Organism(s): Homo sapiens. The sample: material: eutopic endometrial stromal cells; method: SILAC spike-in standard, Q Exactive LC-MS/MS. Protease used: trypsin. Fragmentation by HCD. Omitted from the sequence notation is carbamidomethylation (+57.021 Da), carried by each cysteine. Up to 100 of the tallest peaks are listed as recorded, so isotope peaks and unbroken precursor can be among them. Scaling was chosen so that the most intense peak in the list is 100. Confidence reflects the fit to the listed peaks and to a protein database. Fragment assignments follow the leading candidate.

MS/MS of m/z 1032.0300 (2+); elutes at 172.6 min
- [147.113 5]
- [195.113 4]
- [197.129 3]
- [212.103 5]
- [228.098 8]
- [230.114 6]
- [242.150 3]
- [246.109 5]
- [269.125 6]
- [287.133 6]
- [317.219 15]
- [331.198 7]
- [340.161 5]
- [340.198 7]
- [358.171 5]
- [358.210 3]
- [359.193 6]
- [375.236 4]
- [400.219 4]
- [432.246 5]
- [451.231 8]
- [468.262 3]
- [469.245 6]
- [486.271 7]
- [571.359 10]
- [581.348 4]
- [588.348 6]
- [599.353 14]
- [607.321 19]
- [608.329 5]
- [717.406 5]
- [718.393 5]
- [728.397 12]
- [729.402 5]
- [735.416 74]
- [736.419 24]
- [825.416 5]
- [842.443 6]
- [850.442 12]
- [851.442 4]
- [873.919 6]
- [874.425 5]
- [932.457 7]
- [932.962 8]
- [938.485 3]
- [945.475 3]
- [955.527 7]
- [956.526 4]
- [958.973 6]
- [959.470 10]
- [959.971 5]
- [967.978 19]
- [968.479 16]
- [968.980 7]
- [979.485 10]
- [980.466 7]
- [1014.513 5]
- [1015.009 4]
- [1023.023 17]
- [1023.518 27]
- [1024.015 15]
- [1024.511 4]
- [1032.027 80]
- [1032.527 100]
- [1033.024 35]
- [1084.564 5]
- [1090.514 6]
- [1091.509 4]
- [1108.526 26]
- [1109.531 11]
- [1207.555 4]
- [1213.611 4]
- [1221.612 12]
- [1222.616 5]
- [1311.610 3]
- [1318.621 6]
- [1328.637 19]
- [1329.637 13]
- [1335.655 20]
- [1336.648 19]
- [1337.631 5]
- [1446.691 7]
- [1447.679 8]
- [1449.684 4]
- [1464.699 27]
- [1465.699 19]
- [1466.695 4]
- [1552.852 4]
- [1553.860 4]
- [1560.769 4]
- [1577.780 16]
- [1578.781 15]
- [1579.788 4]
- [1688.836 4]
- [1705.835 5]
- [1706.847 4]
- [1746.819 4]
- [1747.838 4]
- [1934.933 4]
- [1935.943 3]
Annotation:
y(1): 147.11
y(3): 317.22
y(4): 432.25
y(5): 588.35
y(6): 735.42
y(7): 850.44
y(8): 979.49
y(9): 1108.53
y(10): 1221.61
y(11): 1335.66
y(12): 1464.70
y(13): 1577.78
y(14): 1705.84
y(16) 2+: 932.46
y(17): 1934.93
y(17) 2+: 967.98
b(4): 358.21
b(5): 486.27
b(6): 599.35
b(7): 728.40
b(8): 842.44
b(9): 955.53
b(10): 1084.56
b(11): 1213.61
b(12): 1328.64
b(15): 1746.82
b(15) 2+: 873.92
b(17) 2+: 958.97
y(6)-H2O: 717.41
y(6)-NH3: 718.39
y(9)-H2O: 1090.51
y(11)-NH3: 1318.62
y(12)-H2O: 1446.69
y(12)-NH3: 1447.68
y(13)-NH3: 1560.77
y(17)-NH3 2+: 959.47
b(4)-H2O: 340.20
b(5)-H2O: 468.26
b(5)-NH3: 469.25
b(8)-NH3: 825.42
b(12)-NH3: 1311.61
a(6): 571.36
precursor-H2O 2+: 1023.02
precursor-NH3 2+: 1023.52
precursor 2+: 1032.03
int TQ-H2O: 212.10
int TQ: 230.11
int QI: 242.15
int GTQ-H2O: 269.13
int GTQ: 287.13
int AGTQ: 358.17
int GTQI: 400.22
b(7) M+1: 729.40
y(6) M+1: 736.42
y(7) M+1: 851.44
b(15) 2+ M+1: 874.43
y(16) 2+ M+1: 932.96
b(9) M+1: 956.53
y(17)-NH3 2+ M+1: 959.97
y(17) 2+ M+1: 968.48
y(17) 2+ M+2: 968.98
precursor-NH3 2+ M+1: 1024.02
precursor-NH3 2+ M+2: 1024.51
precursor 2+ M+1: 1032.53
precursor 2+ M+2: 1033.02
y(9)-H2O M+1: 1091.51
y(9) M+1: 1109.53
y(10) M+1: 1222.62
b(12) M+1: 1329.64
y(11) M+1: 1336.65
y(12) M+1: 1465.70
y(12) M+2: 1466.70
y(13) M+1: 1578.78
y(13) M+2: 1579.79
y(14) M+1: 1706.85
y(17) M+1: 1935.94
Peptide call: KAGTQIENIEEDFRDGLK (likely, 70%) / KAGTQIENIEEDFRN(+0.98)GLK (long shot, 20%)
More than one sequence is compatible with the scan.
Measured neutral mass: 2062.045 Da